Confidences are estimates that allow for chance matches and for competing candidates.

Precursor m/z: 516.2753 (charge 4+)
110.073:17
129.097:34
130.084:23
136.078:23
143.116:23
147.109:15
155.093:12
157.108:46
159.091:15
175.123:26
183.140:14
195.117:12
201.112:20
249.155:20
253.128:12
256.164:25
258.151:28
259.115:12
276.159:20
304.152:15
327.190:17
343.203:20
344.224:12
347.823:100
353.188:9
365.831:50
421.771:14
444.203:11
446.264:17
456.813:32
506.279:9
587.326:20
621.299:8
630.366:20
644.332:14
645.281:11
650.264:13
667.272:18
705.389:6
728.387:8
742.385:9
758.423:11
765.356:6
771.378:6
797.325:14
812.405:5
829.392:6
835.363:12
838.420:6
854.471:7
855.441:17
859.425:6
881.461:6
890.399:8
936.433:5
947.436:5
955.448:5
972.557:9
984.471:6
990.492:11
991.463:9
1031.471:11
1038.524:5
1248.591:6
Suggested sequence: ALYEHKFTLEEALAAVEK
Confidence: good, 90%
Mass error: -3.0 ppm
Share of listed intensity explained: 17%
Bond coverage: 5 of 17
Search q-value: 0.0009
Species: Corynebacterium glutamicum
Neutral mass: 2061.072 Da
Order not fixed by the main ion series: A1-K6, L9-A14, A15-V16, E17-K18
Marked peaks: y2-H2O at 258.15, y1-NH3 at 130.08, Imm-Y at 136.08, y2 at 276.16, y11^2 at 587.33, Imm-H at 110.07, y4 at 446.26, b8 at 990.49, b6 at 742.39

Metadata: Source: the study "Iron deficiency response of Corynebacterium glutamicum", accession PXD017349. This sample is of Corynebacterium glutamicum ATCC 13032 origin. The study examines how the soil bacterium Corynebacterium glutamicum adjusts its proteome to iron limitation during growth in glucose minimal medium. Wild-type cells were grown with regular (36 µM) or low (1 µM) iron in biological triplicates, with technical replicates, and harvested in late exponential phase. They were analysed by shotgun nanoLC-MS/MS and SWATH-MS quantification. The sample: strain: ATCC 13032; genotype: wild type; material: cells; medium: glucose minimal medium; time: late exponential phase; treatment: regular iron; dose: 36 µM iron. Protease: trypsin. Acquisition was done on TripleTOF 6600.